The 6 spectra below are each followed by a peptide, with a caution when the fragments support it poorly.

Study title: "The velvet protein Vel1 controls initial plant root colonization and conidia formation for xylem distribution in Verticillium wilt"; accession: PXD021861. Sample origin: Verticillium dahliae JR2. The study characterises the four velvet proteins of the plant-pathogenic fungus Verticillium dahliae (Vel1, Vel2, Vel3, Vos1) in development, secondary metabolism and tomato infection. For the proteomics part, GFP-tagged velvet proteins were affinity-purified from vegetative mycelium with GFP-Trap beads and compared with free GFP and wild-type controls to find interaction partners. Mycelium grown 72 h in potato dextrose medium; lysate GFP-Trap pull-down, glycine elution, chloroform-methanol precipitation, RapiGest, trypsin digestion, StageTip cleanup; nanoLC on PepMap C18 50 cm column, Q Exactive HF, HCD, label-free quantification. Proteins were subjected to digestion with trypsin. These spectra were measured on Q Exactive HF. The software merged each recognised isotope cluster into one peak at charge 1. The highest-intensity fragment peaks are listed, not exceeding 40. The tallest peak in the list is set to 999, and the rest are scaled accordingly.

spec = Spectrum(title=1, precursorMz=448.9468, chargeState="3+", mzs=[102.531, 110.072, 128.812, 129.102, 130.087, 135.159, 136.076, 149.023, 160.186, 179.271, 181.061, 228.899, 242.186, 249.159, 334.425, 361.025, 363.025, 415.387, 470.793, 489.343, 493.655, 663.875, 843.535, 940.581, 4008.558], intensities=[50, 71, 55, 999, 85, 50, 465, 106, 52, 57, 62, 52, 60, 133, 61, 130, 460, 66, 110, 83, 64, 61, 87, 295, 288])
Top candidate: KLYKPPASVTLK
P(correct): 60%
Not ruled out: none found
Ions assigned:
129.102 y_1-18
130.087 y_1-17
136.076 immonium Y
242.186 b_2
470.793 y_9(2+)
940.581 y_9

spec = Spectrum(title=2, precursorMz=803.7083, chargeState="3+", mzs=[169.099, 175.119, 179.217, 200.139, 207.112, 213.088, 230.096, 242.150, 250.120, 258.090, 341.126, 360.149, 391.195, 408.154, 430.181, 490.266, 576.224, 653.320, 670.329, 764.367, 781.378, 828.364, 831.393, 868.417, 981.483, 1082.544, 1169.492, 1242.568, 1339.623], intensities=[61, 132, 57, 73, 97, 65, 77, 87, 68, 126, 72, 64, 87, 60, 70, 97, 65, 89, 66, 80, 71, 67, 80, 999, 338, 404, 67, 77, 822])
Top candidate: IQSFETEYAPC[+57.0215]TISQYVSER picked at isotope +1
P(correct): 99%
Not ruled out: none found
Elemental formula: C105H158N26O37S | Monoisotopic mass: 2407.1002 Da | Cleavages seen: 11 of 19
Ions assigned:
169.099 internal AP
175.119 y_1
230.096 internal PC[+57.0215]-28
242.150 b_2
258.090 internal PC[+57.0215]
391.195 y_3
490.266 y_4
653.320 y_5
670.329 y_11(2+)
764.367 y_6-17
781.378 y_6
868.417 y_7
981.483 y_8
1082.544 y_9
1242.568 y_10
1339.623 y_11

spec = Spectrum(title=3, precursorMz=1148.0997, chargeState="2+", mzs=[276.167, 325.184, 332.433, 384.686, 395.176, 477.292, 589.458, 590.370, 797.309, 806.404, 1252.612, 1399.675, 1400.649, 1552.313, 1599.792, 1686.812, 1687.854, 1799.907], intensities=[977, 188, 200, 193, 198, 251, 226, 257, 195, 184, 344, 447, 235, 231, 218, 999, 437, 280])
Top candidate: GLGPGLLSSLFGEFILSGTGDTR picked at isotope +1
P(correct): 90%
Not ruled out: none found
Elemental formula: C103H164N26O33 | Monoisotopic mass: 2293.1954 Da | Cleavages seen: 8 of 22
Ions assigned:
276.167 y_2
325.184 b_4
590.370 b_7-18
806.404 y_8
1252.612 y_12
1399.675 y_13
1599.792 y_15
1686.812 y_16
1799.907 y_17

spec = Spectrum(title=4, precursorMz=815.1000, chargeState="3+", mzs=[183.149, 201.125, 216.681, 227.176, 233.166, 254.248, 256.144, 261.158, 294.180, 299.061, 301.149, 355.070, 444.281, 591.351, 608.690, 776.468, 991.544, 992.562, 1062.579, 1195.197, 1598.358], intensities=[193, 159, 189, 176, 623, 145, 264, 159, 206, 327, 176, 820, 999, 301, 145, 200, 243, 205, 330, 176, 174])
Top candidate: VSNLINC[+57.0215]GVYLFATDAIFPSIK picked at isotope +1
P(correct): 60%
Not ruled out: none found
Ions assigned:
301.149 b_3
444.281 y_4
591.351 y_5
991.544 y_9
1062.579 y_10

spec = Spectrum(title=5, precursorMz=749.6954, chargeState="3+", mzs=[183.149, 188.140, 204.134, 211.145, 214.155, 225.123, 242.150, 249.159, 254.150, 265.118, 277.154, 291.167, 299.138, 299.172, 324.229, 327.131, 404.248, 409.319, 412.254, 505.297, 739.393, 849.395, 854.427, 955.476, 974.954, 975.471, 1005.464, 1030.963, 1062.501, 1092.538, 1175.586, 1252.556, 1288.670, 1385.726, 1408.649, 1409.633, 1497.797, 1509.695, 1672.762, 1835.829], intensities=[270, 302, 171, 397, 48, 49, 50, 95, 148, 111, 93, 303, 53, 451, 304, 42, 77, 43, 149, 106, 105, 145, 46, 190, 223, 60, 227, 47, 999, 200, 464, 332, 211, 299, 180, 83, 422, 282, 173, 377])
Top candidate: [+57.0215]-IQIYYTGVC[+57.0215]HTDAYTLSGK
P(correct): 65%
Not ruled out: none found
Ions assigned:
204.134 y_2
214.155 internal QI-28
242.150 internal QI
249.159 internal IY-28
265.118 internal YT
277.154 internal IY
291.167 y_3
299.138 internal YY-28
299.172 b_2
327.131 internal YY
404.248 y_4
412.254 b_3
505.297 y_5
739.393 y_7
854.427 y_8
955.476 y_9
974.954 y_17(2+)
1092.538 y_10
1252.556 y_11
1408.649 y_13
1509.695 y_14
1672.762 y_15
1835.829 y_16

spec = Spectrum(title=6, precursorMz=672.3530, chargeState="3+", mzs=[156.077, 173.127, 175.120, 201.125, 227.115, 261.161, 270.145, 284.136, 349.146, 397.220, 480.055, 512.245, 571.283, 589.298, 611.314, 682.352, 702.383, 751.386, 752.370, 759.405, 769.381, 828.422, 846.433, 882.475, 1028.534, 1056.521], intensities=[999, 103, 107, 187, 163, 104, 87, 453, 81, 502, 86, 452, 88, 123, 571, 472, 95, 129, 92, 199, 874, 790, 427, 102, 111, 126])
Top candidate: TPVGSFLGSLSSLSAVDLGAH
P(correct): 98%
Not ruled out: none found
Elemental formula: C89H143N23O30 | Monoisotopic mass: 2014.0371 Da | Cleavages seen: 14 of 20 | Protein match: acetyl-CoA C-acetyltransferase (BJF96_g4310, A0A2J8ECN1)
Ions assigned:
156.077 y_1
173.127 internal SL-28
201.125 internal SL
227.115 y_2
261.161 internal FL
284.136 y_3
397.220 y_4
512.245 y_5
571.283 b_6-18
589.298 b_6
611.314 y_6
682.352 y_7
702.383 b_7
759.405 b_8
769.381 y_8
828.422 b_9-18
846.433 b_9
882.475 y_9
1028.534 b_11-18
1056.521 y_11